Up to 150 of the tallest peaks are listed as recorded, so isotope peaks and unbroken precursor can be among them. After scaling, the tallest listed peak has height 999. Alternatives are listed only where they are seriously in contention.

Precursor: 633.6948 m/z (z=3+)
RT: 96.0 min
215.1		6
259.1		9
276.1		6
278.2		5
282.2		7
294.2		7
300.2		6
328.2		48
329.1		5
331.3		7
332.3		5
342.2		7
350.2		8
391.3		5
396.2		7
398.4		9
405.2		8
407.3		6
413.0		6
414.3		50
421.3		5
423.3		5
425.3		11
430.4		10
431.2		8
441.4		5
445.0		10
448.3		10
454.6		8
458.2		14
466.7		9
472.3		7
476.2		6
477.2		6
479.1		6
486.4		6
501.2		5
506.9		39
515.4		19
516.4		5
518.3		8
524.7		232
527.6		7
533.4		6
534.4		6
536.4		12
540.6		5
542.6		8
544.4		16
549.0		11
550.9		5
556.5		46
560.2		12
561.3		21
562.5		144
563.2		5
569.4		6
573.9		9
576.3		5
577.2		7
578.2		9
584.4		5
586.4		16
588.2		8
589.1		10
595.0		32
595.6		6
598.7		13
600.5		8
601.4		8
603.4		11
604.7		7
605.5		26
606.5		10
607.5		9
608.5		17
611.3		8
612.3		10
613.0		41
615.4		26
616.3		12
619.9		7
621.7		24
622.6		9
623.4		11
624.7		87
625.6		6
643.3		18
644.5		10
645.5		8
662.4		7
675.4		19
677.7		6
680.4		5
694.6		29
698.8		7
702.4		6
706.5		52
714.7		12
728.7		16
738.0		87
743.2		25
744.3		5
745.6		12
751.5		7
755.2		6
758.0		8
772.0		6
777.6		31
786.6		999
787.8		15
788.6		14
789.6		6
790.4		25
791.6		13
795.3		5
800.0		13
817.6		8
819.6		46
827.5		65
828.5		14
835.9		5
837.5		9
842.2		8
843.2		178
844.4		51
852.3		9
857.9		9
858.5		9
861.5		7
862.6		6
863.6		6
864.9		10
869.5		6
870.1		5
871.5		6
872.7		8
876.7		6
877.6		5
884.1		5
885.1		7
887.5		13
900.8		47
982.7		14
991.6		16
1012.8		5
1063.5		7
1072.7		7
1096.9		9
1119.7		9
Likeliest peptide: VDIPSYLVK[+57.0215]PGQTIGVR
Reliability: fairly high, 90%
Alternative assignments: -
Modifications: carbamidomethylation on K9
Theoretical neutral mass: 1898.0625 Da
Mass error: +0.0 ppm
Cleavages seen: 8 of 16
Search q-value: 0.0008
From protein: Small ribosomal subunit protein uS4 (rpsD, P21466)
Location: 126-142
Species: Bacillus subtilis
Order not fixed by the main ion series: L7-V8, P10-R17
What each peak is:
786.6,y14^2+
524.7,y14^3+
843.2,y15^2+
562.5,y15^3+
738.0,y13^2+
827.5,y8
414.3,y8^2+
328.2,b3
900.8,y16^2+
613.0,y11^2+
506.9,y9^2+
777.6,y14-18^2+
694.6,y12^2+
828.5,y8 iso1

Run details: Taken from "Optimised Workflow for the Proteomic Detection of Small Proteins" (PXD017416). The origin of the sample is Bacillus subtilis subsp. subtilis str. 168. Experimental condition: strain: 168 trp+; material: cells; extract: trypsin digest; method: LTQ Orbitrap Elite, CID. The sample was digested using trypsin. How were the ions fragmented? By CID. Expect fragment mass errors of up to 0.5 m/z.